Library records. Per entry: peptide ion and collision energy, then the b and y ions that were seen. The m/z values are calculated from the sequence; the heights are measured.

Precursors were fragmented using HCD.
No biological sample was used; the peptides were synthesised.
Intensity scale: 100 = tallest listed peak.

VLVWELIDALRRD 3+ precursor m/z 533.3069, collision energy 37
213.160: 47% <b2>
290.146: 3% <y2>
312.228: 2% <b3>
315.688: 27% <y5^2>
373.201: 4% <y6^2>
429.743: 5% <y7^2>
486.285: 22% <y8^2>
550.807: 35% <y9^2>
627.350: 1% <b5>
630.368: 16% <y5>
643.846: 100% <y10^2>
693.380: 92% <y11^2>
745.395: 4% <y6>
749.922: 22% <y12^2>
858.479: 2% <y7>
971.563: 2% <y8>

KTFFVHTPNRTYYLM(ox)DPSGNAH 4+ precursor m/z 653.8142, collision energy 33
156.077: 100% <y1>
227.114: 18% <y2>
230.150: 3% <b2>
243.109: 3% <y5^2>
291.635: 28% <y6^2>
320.176: 1% <b8^3>
341.157: 4% <y3>
349.149: 2% <y7^2>
377.218: 2% <b3>
380.711: 12% <b6^2>
398.178: 15% <y4>
410.224: 1% <b10^3>
422.666: 1% <y8^2>
431.235: 5% <b7^2>
485.210: 19% <y5>
498.261: 2% <b12^3>
514.233: 1% <y13^3>
524.287: 3% <b4>
552.616: 3% <b13^3>
582.263: 56% <y6>
590.310: 1% <b14^3>
614.833: 1% <b10^2>
623.355: 11% <b5>
639.322: 1% <b15^3>
663.967: 1% <y17^3>
665.357: 1% <b11^2>
677.665: 1% <b16^3>
697.290: 8% <y7>
746.888: 6% <b12^2>
760.414: 4% <b6>
828.420: 10% <b13^2>
861.462: 2% <b7>
876.394: 7% <y15^2>
884.962: 7% <b14^2>
926.918: 2% <y16^2>
957.409: 1% <y9>
995.447: 1% <y17^2>
1015.993: 2% <b16^2>

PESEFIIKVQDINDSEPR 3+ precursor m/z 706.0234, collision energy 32
175.119: 26% <y1>
227.103: 86% <b2>
272.172: 81% <y2>
314.135: 30% <b3>
401.214: 5% <y3>
443.177: 23% <b4>
488.246: 48% <y4>
522.292: 8% <b9^2>
537.247: 7% <y9^2>
590.246: 28% <b5>
603.273: 17% <y5>
643.835: 12% <b11^2>
650.828: 38% <y11^2>
703.330: 30% <b6>
707.370: 62% <y12^2>
717.316: 48% <y6>
763.912: 9% <y13^2>
816.414: 21% <b7>
830.400: 38% <y7>
837.446: 25% <y14^2>
901.968: 9% <y15^2>
945.484: 100% <y16^2>
1010.005: 24% <y17^2>
1073.486: 56% <y9>
1172.554: 50% <y10>
1300.649: 32% <y11>
1413.733: 11% <y12>

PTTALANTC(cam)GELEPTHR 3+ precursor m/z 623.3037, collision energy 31
175.119: 15% <y1>
199.108: 18% <b2>
207.116: 1% <y3^2>
255.643: 19% <y4^2>
300.155: 7% <b3>
312.178: 6% <y2>
320.164: 2% <y5^2>
371.193: 16% <b4>
376.706: 10% <y6^2>
413.226: 5% <y3>
441.227: 2% <y7^2>
469.738: 4% <y8^2>
484.277: 16% <b5>
510.278: 100% <y4>
549.753: 10% <y9^2>
555.314: 13% <b6>
600.277: 7% <y10^2>
639.321: 36% <y5>
657.299: 6% <y11^2>
669.357: 9% <b7>
692.817: 12% <y12^2>
749.359: 8% <y13^2>
752.405: 34% <y6>
770.404: 4% <b8>
784.878: 5% <y14^2>
835.402: 11% <y15^2>
881.448: 7% <y7>
885.926: 6% <y16^2>
930.435: 1% <b9>
938.469: 27% <y8>
987.456: 2% <b10>
1098.500: 12% <y9>
1116.499: 7% <b11>
1199.547: 4% <y10>
1229.583: 1% <b12>
1313.590: 4% <y11>
1384.627: 3% <y12>

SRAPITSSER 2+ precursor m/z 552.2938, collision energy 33
175.119: 86% <y1>
244.140: 44% <b2>
315.178: 18% <b3>
395.209: 32% <y7^2>
525.314: 14% <b5>
579.273: 33% <y5>
626.362: 14% <b6>
789.410: 91% <y7>
800.426: 21% <b8>
860.447: 100% <y8>
929.469: 42% <b9>

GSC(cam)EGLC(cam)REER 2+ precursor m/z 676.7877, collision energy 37
145.061: 12% <b2>
175.119: 93% <y1>
304.162: 100% <y2>
305.091: 15% <b3>
375.172: 6% <y5^2>
431.714: 4% <y6^2>
433.204: 18% <y3>
434.134: 6% <b4>
460.224: 80% <y7^2>
491.155: 4% <b5>
524.746: 10% <y8^2>
589.305: 4% <y4>
589.732: 1% <b10^2>
604.240: 3% <b6>
604.761: 13% <y9^2>
648.277: 8% <y10^2>
749.336: 2% <y5>
919.441: 3% <y7>
920.371: 12% <b8>
1048.484: 1% <y8>
1049.414: 26% <b9>
1178.457: 21% <b10>

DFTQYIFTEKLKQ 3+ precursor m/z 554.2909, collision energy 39
147.076: 100% <y1>
258.679: 3% <y4^2>
263.103: 86% <b2>
275.171: 91% <y2>
364.150: 17% <b3>
373.724: 16% <y6^2>
388.255: 36% <y3>
447.258: 29% <y7^2>
492.209: 3% <b4>
503.800: 11% <y8^2>
516.350: 53% <y4>
585.332: 9% <y9^2>
645.393: 36% <y5>
655.272: 3% <b5>
746.441: 72% <y6>
893.509: 96% <y7>
1006.593: 31% <y8>
1169.656: 20% <y9>

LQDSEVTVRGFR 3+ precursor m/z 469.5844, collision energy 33
175.119: 8% <y1>
242.150: 10% <b2>
268.159: 2% <y4^2>
317.693: 1% <y5^2>
322.187: 1% <y2>
357.177: 2% <b3>
368.217: 6% <y6^2>
379.209: 3% <y3>
417.751: 14% <y7^2>
482.272: 5% <y8^2>
525.788: 45% <y9^2>
583.302: 100% <y10^2>
616.817: 1% <b11^2>
647.331: 38% <y11^2>

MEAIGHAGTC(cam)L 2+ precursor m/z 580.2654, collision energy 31
132.102: 45% <y1>
261.090: 100% <b2>
292.133: 28% <y2>
332.127: 58% <b3>
521.239: 16% <y5>
658.298: 13% <y6>
715.319: 68% <y7>
828.403: 41% <y8>
868.398: 15% <b9>
899.440: 97% <y9>

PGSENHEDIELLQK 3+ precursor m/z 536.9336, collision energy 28
147.113: 35% <y1>
155.081: 22% <b2>
275.171: 11% <y2>
311.633: 23% <b6^2>
376.154: 34% <b7^2>
388.255: 8% <y3>
433.667: 36% <b8^2>
490.209: 5% <b9^2>
501.340: 9% <y4>
554.731: 38% <b10^2>
611.273: 34% <b11^2>
619.822: 14% <y10^2>
622.258: 5% <b6>
630.382: 12% <y5>
667.815: 7% <b12^2>
684.344: 10% <y11^2>
727.860: 24% <y12^2>
743.466: 10% <y6>
756.370: 100% <y13^2>
858.493: 26% <y7>
987.536: 10% <y8>
1108.454: 6% <b10>
1221.538: 5% <b11>

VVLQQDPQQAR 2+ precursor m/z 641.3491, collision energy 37
175.119: 6% <y1>
199.144: 28% <b2>
246.156: 5% <y2>
300.167: 4% <y5^2>
312.228: 3% <b3>
357.680: 1% <y6^2>
374.215: 4% <y3>
421.709: 1% <y7^2>
440.287: 1% <b4>
485.739: 1% <y8^2>
502.273: 2% <y4>
568.345: 1% <b5>
599.326: 100% <y5>
683.372: 1% <b6>
714.353: 9% <y6>
842.411: 16% <y7>
970.470: 9% <y8>
1083.554: 9% <y9>
1182.623: 1% <y10>

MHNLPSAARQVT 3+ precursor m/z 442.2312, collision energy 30
110.071: 11% <imm. H>
120.066: 58% <y1>
192.078: 3% <b3^2>
219.134: 3% <y2>
248.620: 2% <b4^2>
269.107: 100% <b2>
297.147: 5% <b5^2>
323.188: 1% <y6^2>
340.663: 3% <b6^2>
376.181: 1% <b7^2>
383.150: 99% <b3>
415.230: 8% <y8^2>
489.751: 13% <b9^2>
496.234: 100% <b4>
503.294: 16% <y4>
528.793: 4% <y10^2>
553.780: 33% <b10^2>
574.331: 56% <y5>
597.323: 1% <y11^2>
603.314: 6% <b11^2>
645.368: 47% <y6>
680.318: 6% <b6>
732.400: 45% <y7>
751.356: 2% <b7>
829.453: 4% <y8>
978.494: 1% <b9>
1106.552: 1% <b10>

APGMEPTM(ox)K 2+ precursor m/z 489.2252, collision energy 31
147.113: 5% <y1>
169.097: 13% <b2>
226.119: 7% <b3>
294.148: 5% <y2>
357.159: 2% <b4>
395.196: 3% <y3>
405.180: 1% <y7^2>
453.707: 100% <y8^2>
486.202: 3% <b5>
492.249: 33% <y4>
621.291: 7% <y5>
684.302: 1% <b7>
752.332: 8% <y6>
809.353: 41% <y7>
831.338: 1% <b8>
906.406: 4% <y8>

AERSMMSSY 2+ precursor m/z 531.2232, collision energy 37
182.081: 100% <y1>
201.087: 3% <b2>
269.113: 38% <y2>
288.134: 1% <b5^2>
356.145: 2% <y3>
357.188: 14% <b3>
397.170: 1% <b7^2>
444.220: 12% <b4>
487.186: 1% <y4>
575.261: 39% <b5>
706.301: 29% <b6>
793.333: 21% <b7>
861.359: 2% <y7>
880.365: 11% <b8>
990.402: 1% <y8>